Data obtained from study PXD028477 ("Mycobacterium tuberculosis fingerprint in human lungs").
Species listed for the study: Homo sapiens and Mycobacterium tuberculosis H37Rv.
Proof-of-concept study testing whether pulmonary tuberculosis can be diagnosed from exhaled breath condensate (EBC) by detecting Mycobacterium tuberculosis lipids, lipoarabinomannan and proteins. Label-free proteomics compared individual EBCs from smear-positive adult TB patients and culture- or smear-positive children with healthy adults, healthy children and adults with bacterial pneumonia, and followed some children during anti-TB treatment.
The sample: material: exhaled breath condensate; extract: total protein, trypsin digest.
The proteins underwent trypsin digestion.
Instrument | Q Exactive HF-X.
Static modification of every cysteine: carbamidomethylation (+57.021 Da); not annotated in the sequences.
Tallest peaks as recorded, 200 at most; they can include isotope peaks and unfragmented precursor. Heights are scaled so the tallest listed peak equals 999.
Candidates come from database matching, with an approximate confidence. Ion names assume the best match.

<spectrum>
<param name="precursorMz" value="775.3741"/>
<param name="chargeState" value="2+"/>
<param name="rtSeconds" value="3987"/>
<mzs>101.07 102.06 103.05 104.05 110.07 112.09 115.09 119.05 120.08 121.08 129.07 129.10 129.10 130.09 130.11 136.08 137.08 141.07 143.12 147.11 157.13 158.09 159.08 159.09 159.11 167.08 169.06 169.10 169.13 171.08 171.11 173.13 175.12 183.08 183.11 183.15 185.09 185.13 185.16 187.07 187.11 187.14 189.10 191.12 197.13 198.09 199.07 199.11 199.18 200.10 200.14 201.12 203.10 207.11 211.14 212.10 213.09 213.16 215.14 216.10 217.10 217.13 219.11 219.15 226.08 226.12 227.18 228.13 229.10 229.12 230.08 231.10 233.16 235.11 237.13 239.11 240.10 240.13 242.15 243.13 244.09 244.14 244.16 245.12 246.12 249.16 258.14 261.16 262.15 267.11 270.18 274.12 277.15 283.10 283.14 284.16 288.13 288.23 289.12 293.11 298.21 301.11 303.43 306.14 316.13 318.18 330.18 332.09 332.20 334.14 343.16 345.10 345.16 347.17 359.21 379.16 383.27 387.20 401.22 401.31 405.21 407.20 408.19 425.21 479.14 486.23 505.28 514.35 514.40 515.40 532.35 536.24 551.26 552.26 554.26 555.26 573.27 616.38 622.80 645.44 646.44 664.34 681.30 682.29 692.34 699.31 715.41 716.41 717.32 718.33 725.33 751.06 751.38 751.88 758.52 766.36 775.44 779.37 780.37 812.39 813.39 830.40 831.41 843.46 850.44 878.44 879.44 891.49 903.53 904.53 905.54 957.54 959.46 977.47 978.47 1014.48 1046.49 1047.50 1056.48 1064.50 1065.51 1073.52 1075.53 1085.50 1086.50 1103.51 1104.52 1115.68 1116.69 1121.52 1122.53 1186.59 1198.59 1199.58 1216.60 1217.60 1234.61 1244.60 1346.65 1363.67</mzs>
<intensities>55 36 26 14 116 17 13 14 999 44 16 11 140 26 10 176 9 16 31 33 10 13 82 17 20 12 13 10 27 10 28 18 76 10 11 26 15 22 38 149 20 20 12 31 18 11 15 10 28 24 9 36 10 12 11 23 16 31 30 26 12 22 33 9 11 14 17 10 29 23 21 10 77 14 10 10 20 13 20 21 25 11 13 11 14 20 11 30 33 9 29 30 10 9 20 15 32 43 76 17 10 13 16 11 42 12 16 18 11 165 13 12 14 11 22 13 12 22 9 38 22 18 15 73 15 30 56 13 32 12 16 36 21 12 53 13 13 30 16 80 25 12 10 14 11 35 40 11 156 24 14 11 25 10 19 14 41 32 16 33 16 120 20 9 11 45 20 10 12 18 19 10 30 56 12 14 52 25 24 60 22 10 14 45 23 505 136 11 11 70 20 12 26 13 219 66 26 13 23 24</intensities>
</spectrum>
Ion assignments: none made
Possible peptides: unassigned
Measured neutral mass: 1548.734 Da